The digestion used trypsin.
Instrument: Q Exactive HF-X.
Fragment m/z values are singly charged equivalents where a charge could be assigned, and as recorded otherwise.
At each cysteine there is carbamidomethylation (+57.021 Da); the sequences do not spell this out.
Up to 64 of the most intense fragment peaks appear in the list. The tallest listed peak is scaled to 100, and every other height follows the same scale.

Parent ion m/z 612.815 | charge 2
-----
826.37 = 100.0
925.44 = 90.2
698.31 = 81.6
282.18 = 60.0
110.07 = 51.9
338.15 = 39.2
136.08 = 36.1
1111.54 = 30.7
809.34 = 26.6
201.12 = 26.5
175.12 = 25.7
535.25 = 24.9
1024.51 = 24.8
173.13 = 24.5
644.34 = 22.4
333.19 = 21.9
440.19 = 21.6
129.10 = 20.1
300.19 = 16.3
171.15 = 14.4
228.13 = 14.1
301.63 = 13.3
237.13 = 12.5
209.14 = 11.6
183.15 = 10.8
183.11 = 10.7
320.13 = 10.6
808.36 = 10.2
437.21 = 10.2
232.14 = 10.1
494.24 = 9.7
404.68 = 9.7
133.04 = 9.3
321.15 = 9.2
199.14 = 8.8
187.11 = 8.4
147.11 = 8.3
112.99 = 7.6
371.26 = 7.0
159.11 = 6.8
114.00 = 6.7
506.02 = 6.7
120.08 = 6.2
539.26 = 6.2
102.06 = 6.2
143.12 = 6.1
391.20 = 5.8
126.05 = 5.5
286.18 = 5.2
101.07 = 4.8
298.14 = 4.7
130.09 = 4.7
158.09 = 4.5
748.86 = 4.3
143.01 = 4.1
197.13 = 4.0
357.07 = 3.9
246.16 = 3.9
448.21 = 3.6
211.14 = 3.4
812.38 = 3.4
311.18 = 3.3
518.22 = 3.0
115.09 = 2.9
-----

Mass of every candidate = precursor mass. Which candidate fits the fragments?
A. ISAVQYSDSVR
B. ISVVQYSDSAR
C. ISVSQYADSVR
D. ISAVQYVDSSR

(B)

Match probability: 99%
Interpreted peaks:
y1+ 175.12
y2+ 246.16
y3+ 333.19
y4+ 448.21
y5+ 535.25
y6+ 698.31
y7+ 826.37
y8+ 925.44
y9+ 1024.51
y10+ 1111.54
b2+ 201.12
b3+ 300.19
y1-NH3+ 158.09
y5-NH3+ 518.22
y7-H2O+ 808.36
y7-NH3+ 809.34
y7-H2O++ 404.68
b2-H2O+ 183.11
b3-H2O+ 282.18
a2+ 173.13
internal-SV-CO 159.11
internal-VV-CO 171.15
internal-SV 187.11
internal-VV 199.14
internal-VQ 228.13
internal-SVV 286.18
Imm-Q 101.07
Imm-Y 136.08